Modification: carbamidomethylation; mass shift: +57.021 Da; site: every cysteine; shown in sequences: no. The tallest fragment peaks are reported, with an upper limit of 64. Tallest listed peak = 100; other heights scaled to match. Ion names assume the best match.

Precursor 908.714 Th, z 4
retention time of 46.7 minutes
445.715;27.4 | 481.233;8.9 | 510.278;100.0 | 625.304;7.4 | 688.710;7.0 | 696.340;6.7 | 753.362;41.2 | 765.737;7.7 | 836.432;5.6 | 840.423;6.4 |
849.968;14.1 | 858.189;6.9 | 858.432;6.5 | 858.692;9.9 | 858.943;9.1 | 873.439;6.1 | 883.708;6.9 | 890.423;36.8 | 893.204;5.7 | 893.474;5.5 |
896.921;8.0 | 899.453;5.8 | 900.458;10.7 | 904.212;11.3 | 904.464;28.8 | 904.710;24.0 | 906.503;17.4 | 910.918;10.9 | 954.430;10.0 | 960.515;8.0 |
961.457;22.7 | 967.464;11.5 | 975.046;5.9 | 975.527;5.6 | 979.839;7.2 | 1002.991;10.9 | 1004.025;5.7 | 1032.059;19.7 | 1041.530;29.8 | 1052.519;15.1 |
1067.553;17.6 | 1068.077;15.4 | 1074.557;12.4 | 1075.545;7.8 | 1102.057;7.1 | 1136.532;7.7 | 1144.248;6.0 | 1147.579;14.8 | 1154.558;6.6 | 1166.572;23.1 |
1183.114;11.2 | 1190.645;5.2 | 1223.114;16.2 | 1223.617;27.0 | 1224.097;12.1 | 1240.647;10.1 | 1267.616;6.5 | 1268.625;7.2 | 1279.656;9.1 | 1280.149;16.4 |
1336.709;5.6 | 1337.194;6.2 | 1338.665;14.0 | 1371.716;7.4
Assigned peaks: 510.278 is y4, 753.362 is y7, 890.423 is y8, 1041.530 is b31^3, 904.464 is precursor-17^4, 445.715 is y8^2, 1223.617 is b24^2 iso1, 904.710 is precursor-17^4 iso1, 1166.572 is b23^2, 961.457 is y9, 1032.059 is y20^2, 906.503 is y17^2, 1280.149 is b25^2 iso1, 1223.114 is b24^2, 1052.519 is b21^2, 1147.579 is y22^2, 849.968 is y16^2, 1338.665 is b13, 1074.557 is y10, 967.464 is b19^2, 904.212 is precursor-18^4, 1183.114 is y23^2, 910.918 is b18^2, 1002.991 is b20^2, 954.430 is b9, 1279.656 is b25^2, 481.233 is y9^2, 1136.532 is b11-18, 1371.716 is b27^2, 625.304 is y5, 1268.625 is b12 iso1, 1102.057 is b22^2, 858.189 is y33^4, 696.340 is y6, 1154.558 is b11, 858.432 is y33^4 iso1, 1267.616 is b12, 975.046 is y18^2, 893.474 is y26^3
Hits:
#1 TTANNDHTVLSLACAGGHLAVVELLLAHGADPTHR (confidence 99%)
Modified residues: only the fixed ones
Elemental formula: C155H251N49O50S
Calculated mass: 3630.8325 Da
Explained intensity: 77%
Cleavages seen: 21 of 34
Protein's organism: Homo sapiens
Order not fixed by the main ion series: A3-V9, L10-S11, C14-A15, P32-R35

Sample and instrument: Taxonomy: Homo sapiens. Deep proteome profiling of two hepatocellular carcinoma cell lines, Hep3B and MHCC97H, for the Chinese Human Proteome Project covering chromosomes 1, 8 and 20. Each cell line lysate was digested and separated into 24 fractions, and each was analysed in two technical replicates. Conditions of this sample: run type: fraction series; strain: Hep3B; material: cells; health: hepatocellular carcinoma; method: Q Exactive, data-dependent LC-MS/MS; fraction: fraction 18. For these spectra the fragmentation method was HCD.